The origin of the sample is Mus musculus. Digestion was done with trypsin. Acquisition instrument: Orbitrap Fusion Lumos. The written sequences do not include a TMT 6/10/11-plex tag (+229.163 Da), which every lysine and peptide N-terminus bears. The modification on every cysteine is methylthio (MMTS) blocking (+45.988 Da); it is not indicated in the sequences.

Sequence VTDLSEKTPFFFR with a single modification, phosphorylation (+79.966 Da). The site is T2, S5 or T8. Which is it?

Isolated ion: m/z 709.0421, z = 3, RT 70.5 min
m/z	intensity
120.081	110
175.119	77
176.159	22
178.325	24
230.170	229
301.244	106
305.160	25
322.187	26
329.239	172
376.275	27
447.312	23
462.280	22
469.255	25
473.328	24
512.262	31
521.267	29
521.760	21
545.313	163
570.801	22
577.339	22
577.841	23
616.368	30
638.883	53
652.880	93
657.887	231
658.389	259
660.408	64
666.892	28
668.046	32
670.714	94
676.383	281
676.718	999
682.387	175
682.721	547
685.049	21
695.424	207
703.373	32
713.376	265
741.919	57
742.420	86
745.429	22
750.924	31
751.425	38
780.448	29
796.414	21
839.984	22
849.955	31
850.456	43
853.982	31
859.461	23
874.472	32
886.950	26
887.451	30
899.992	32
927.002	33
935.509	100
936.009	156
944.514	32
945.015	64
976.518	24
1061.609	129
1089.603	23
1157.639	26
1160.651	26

The site of modification is T8; the peptide is VTDLSEKT[Phospho]PFFFR. b7(2+) at 616.368, b5 at 745.429 and b6 at 874.472 will fit T8 but will not fit S5. The observation of b3 at 545.313, b7(2+) at 616.368 and b6 at 874.472 is consistent with T8 and inconsistent with T2.

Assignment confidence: 99%
What each peak is: imm F at 120.08, y1 at 175.12, tag ion at 230.17, a1 at 301.24, y2-17 at 305.16, y2 at 322.19, b1 at 329.24, y3 at 469.26, b3 at 545.31, y7-98(2+) at 577.34, y7-98(2+) isotope at 577.84, b7(2+) at 616.37, b8-98(2+) at 657.89, b8-98(2+) isotope at 658.39, precursor-98(3+) at 676.38, precursor-17(3+) at 703.37, y5 at 713.38, y10-98(2+) at 741.92, y10-98(2+) isotope at 742.42, b5 at 745.43, y6-98 at 796.41, y12-98(2+) at 849.96, y12-98(2+) isotope at 850.46, b6 at 874.47